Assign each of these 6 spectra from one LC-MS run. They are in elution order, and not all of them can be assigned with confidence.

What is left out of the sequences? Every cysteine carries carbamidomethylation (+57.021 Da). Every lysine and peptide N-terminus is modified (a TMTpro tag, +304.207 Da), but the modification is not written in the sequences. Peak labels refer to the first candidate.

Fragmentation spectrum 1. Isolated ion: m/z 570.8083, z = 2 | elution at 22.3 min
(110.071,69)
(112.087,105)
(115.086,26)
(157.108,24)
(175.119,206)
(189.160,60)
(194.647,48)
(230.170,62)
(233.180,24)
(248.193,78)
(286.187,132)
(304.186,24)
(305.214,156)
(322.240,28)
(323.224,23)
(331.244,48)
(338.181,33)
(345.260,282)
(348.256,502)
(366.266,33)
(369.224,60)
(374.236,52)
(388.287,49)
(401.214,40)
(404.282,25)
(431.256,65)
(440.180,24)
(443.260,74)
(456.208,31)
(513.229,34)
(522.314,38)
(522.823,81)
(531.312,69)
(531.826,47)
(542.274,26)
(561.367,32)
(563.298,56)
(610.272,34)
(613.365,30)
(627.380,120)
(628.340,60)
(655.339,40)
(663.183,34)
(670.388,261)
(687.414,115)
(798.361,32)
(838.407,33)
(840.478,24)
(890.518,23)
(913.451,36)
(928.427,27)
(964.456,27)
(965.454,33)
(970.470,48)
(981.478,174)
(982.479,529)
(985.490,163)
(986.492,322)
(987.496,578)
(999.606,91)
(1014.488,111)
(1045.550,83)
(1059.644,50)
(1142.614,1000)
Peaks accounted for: nothing assigned
What it could be: unidentified

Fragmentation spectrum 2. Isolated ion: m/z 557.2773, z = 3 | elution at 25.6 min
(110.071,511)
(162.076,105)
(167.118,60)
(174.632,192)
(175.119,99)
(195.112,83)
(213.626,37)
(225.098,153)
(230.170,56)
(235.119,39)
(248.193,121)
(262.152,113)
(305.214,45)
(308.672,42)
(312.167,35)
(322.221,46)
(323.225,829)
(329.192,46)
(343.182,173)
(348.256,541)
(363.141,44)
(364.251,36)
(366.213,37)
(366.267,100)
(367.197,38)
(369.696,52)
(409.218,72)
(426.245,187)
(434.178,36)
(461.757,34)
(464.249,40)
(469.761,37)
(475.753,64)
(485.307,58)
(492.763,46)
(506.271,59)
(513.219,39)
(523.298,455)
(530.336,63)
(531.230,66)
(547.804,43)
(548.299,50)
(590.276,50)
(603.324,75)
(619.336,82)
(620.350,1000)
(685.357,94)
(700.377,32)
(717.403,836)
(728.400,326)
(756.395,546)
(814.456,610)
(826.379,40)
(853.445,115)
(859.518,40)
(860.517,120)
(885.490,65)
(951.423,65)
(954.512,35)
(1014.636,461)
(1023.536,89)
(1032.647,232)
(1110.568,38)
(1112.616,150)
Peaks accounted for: nothing assigned
What it could be: no confident match

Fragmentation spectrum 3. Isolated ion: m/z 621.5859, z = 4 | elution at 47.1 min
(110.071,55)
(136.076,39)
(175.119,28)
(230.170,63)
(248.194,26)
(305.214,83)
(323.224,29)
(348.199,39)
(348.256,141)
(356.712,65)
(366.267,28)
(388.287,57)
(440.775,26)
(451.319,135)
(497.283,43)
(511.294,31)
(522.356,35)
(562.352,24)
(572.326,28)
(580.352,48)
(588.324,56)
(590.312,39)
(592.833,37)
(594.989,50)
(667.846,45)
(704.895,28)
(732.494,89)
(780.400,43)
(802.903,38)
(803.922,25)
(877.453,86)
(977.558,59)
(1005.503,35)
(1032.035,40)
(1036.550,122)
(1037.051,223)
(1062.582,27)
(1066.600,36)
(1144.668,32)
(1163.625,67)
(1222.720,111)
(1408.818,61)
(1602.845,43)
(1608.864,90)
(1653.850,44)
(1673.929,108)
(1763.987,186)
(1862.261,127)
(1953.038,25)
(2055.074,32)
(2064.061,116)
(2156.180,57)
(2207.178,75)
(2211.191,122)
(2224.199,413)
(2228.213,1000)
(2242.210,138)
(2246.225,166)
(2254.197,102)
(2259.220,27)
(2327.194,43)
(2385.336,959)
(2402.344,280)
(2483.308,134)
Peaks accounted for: 110.071 imm(H) | 136.076 imm(Y) | 305.214 cleaved tag | 348.199 b3-NH3++ | 356.712 b3++ | 451.319 y1 | 522.356 y2 | 667.846 b10-H3PO4++ | 704.895 y10++ | 732.494 y4 | 877.453 y13-H2O++ | 977.558 b6-H3PO4 | 1163.625 b8-H3PO4 | 1222.720 y8 | 1653.850 b12-H3PO4 | 1673.929 y13-H3PO4 | 2483.308 parent
What it could be: {"NHRPVS(ph)ADGNYRPLAK": "highly likely, 90%"}

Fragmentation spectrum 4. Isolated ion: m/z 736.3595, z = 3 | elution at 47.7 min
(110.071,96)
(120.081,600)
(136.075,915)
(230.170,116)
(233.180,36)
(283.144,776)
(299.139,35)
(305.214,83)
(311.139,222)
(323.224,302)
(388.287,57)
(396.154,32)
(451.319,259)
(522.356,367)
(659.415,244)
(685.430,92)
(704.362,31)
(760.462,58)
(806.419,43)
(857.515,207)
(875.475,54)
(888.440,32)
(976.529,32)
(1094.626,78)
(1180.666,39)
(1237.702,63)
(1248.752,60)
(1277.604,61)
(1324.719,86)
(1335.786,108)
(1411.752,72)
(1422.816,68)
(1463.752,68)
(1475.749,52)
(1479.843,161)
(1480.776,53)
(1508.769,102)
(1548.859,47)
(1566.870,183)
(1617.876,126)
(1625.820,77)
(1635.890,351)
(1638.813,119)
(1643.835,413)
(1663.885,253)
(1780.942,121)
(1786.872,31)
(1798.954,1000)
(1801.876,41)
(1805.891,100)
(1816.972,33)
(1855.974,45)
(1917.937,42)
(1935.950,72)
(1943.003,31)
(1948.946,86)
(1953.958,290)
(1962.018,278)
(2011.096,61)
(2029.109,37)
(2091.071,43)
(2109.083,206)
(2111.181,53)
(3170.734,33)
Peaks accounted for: 110.071 imm(H) | 120.081 imm(F) | 136.075 imm(Y) | 305.214 cleaved tag | 451.319 y1 | 522.356 y2 | 659.415 y3 | 760.462 y4 | 857.515 y5
What it could be: {"FY(ph)YSSGSSSPTHAK": "less likely, 35%", "FYY(ph)SSGSSSPTHAK": "less likely, 25%", "FYYS(ph)SGSSSPTHAK": "less likely, 10%", "FYYSSGSSS(ph)PTHAK": "less likely, 5%"}

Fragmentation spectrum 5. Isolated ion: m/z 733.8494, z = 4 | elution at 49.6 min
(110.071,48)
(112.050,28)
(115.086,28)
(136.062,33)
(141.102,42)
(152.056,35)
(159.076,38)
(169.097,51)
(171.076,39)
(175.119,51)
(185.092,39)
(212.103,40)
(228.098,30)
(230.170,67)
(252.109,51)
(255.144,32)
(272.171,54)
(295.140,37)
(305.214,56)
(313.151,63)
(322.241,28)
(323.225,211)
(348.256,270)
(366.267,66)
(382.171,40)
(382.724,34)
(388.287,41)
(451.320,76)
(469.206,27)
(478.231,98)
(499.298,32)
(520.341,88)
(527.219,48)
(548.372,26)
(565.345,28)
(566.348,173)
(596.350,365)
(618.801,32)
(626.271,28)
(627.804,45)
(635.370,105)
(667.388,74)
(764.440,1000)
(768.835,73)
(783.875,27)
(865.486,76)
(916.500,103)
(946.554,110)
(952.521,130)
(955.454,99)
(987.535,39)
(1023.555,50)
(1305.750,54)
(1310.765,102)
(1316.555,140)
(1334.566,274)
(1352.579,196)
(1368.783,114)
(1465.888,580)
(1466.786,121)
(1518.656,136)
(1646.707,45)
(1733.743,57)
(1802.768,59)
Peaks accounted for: 110.071 imm(H) | 141.102 internal-PA-CO | 159.076 internal-SA | 169.097 internal-PA | 175.119 y1 | 185.092 internal-PS | 212.103 internal-PN | 255.144 y2-NH3 | 272.171 y2 | 295.140 internal-SQP-H2O | 305.214 cleaved tag | 313.151 internal-SQP | 382.724 y7++ | 478.231 b6-H3PO4++ | 499.298 y4 | 527.219 b6++ | 596.350 y5 | 626.271 b8++ | 627.804 b9-H3PO4++ | 667.388 y6 | 764.440 y7 | 768.835 b11++ | 783.875 b12-H3PO4++ | 865.486 y8 | 952.521 y9 | 955.454 b6-H3PO4 | 1023.555 y10 | 1334.566 b9-H2O | 1352.579 b9 | 1518.656 b11-H2O | 1646.707 b12-H2O | 1733.743 b13-H2O
What it could be: {"NHDS(ph)SQPTTPSQSSAASTPAPNLPR": "about even, 55%", "NHDSS(ph)QPTTPSQSSAASTPAPNLPR": "about even, 40%"}

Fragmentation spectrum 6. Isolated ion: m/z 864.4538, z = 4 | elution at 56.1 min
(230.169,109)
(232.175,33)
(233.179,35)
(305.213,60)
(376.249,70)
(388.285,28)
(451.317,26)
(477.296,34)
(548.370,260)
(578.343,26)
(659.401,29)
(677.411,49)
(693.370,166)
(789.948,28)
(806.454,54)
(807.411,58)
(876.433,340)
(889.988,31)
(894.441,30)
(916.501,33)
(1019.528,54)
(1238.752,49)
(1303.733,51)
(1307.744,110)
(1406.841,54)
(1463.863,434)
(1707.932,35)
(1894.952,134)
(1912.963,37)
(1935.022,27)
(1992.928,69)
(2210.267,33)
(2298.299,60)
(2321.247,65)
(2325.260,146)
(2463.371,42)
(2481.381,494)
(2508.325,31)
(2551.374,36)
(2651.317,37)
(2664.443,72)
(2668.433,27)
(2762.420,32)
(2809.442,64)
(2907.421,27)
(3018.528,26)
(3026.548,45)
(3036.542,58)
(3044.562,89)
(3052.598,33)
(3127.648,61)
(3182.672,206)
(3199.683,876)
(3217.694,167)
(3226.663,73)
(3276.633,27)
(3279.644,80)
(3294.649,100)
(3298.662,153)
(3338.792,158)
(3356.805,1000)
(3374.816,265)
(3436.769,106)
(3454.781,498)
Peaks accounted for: nothing assigned
What it could be: unidentified

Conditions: Sampled organism(s): Rattus norvegicus. Sample conditions: material: hippocampus; time: aged (70 weeks old at start); extract: phosphopeptide enrichment; tmt mix: ethanol gavage and water gavage rats; fraction: 5. Digestion was done with trypsin. The instrument used was Q Exactive HF.